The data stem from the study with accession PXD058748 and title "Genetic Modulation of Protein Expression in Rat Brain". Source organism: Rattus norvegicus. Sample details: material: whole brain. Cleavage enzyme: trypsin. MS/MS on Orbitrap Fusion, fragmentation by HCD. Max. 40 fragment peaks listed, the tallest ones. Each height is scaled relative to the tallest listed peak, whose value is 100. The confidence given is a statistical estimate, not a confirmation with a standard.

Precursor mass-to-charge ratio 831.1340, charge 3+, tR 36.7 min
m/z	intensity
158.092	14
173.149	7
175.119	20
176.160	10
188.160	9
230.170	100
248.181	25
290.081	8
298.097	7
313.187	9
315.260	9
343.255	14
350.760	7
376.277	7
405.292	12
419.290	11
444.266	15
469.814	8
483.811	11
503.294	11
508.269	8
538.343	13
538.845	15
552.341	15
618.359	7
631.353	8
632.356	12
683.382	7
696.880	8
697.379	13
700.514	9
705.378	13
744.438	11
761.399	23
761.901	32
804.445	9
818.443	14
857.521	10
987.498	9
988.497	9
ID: (tmt)-LK(tmt)HEHC(cam)EELLIQALSGR 99%
Formula: C103[13C]8H185N29[15N]2O31S
Calculated mass: 2490.3783 Da
Matched intensity: 62%
Organism: Rattus norvegicus
Order taken from the database: A13-G16
Peak annotations:
- 158.092: y1-NH3
- 175.119: y1
- 230.170: cleaved tag
- 313.187: internal-IQA
- 315.260: a1
- 343.255: b1
- 350.760: b2 2+
- 419.290: b3 2+
- 483.811: b4 2+
- 503.294: y5
- 552.341: b5 2+
- 631.353: y6
- 632.356: b6 2+
- 696.880: b7 2+
- 697.379: b7 2+ isotope
- 700.514: b2
- 744.438: y7
- 761.399: b8 2+
- 761.901: b8 2+ isotope
- 857.521: y8